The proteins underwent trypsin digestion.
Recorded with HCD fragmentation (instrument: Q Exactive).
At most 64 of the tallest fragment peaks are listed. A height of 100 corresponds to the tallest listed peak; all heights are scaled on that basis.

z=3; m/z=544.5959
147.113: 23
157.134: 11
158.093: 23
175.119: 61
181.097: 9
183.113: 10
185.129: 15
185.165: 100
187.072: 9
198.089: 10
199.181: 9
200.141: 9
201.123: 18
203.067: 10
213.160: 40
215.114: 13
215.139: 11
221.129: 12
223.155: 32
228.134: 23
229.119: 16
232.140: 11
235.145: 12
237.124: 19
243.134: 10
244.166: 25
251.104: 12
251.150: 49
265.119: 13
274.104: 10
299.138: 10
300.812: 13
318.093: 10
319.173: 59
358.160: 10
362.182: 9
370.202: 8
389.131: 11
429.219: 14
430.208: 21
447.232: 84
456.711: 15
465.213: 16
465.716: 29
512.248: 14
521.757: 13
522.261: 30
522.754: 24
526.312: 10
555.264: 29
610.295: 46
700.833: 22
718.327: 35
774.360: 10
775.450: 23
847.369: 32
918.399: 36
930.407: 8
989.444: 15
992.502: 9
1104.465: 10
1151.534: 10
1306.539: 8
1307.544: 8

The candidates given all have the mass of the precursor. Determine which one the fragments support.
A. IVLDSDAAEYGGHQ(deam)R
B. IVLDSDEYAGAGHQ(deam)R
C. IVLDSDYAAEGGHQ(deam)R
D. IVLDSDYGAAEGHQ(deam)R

IVLDSDAAEYGGHQ(deam)R, listed as A.

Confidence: 0.95
Marked peaks: 185.165 a(2), 175.119 y(1), 213.160 b(2), 918.399 y(8), 718.327 y(6), 847.369 y(7), 555.264 y(5), 158.093 y(1)-NH3, 989.444 y(9), 389.131 DSDA internal, 1104.465 y(10), 274.104 SDA internal, 318.093 DSD internal, 1307.544 y(12) isotope, 1306.539 y(12)